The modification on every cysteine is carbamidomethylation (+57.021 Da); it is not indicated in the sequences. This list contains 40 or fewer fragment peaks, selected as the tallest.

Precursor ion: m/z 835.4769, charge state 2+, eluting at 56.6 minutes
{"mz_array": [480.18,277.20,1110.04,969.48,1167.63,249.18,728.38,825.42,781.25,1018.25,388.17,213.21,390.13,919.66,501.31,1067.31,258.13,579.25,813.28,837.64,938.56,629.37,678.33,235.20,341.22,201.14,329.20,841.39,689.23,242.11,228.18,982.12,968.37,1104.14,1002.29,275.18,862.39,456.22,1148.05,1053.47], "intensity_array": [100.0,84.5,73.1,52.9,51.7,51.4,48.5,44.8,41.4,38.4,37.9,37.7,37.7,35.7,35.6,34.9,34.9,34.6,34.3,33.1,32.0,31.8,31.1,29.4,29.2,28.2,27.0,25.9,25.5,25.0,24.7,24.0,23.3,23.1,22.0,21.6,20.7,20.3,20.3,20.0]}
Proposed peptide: IYILNDLFVVPHAR
Chance of being right: 99%
Mods: none; Formula: C80H124N20O19; Matched intensity: 35%; Cleavages seen: 9 of 13; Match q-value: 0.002; Protein: Uncharacterized N-acetyltransferase YhfO (yhfO, O07614); Protein positions: 76-89; Neutral mass: 1668.939 Da; Order not shown by the fragments: I1-Y2, P11-R14
Labelled peaks: 480.18 -> y4 | 579.25 -> y5 | 678.33 -> y6 | 825.42 -> y7 | 938.56 -> y8 | 1053.47 -> y9 | 1167.63 -> y10 | 277.20 -> b2 | 390.13 -> b3 | 228.18 -> y2-18 | 249.18 -> a2

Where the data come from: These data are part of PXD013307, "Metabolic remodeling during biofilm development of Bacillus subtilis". Organism of origin: Bacillus subtilis subsp. subtilis NCIB 3610 = ATCC 6051 = DSM 10. The enzyme used for digestion was trypsin. Which fragmentation method? HCD. Expect fragment mass errors of up to 0.5 m/z.